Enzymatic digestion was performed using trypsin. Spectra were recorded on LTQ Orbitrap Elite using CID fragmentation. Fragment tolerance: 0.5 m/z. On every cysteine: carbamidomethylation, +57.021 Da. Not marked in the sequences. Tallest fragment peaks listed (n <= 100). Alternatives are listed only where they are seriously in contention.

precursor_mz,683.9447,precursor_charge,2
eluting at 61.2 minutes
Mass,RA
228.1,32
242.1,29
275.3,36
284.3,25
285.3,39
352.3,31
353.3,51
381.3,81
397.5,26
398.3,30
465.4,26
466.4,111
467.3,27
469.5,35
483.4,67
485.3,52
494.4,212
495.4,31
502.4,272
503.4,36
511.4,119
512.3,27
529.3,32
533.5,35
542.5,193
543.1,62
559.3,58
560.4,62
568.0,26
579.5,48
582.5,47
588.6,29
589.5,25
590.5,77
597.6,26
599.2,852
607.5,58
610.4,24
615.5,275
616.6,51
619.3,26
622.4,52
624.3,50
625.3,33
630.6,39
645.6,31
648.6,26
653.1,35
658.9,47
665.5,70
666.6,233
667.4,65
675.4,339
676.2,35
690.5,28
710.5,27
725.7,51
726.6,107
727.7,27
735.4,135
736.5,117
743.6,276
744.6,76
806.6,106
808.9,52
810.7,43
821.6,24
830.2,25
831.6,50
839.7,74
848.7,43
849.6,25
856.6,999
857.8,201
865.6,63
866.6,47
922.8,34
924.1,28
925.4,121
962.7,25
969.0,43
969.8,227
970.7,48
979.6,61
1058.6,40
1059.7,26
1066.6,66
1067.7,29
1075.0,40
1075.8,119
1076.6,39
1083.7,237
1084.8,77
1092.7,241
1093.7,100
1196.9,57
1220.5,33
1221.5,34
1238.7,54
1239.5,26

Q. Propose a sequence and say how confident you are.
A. GILNILQLNIKK, probability 0.99

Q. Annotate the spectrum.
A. y2 at 275.3; b3 at 284.3; b4-NH3 at 381.3; b4 at 398.3; a5 at 483.4; b5-NH3 at 494.4; b5-NH3 13C at 495.4; y4 at 502.4; y4 13C at 503.4; b5 at 511.4; b5 13C at 512.3; y9++ at 542.5; y10++ at 599.2; b6-NH3 at 607.5; y5 at 615.5; y5 13C at 616.6; p-H2O++ at 675.4; y6-NH3 at 726.6; y6-NH3 13C at 727.7; y6 at 743.6; y6 13C at 744.6; y7 at 856.6; b8 at 865.6; y8 at 969.8; y8 13C at 970.7; b9 at 979.6; y9 at 1083.7; y9 13C at 1084.8; b10 at 1092.7; b10 13C at 1093.7; y10 at 1196.9

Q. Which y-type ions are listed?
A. y2, y4, y5, y6, y7, y8, y9 and y10.

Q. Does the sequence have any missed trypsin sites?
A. Total missed: 1 (after K11).

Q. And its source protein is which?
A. Vitellogenin (vtg1, Q92093), residues 135 to 146; it is shared, with other genes numbering 43.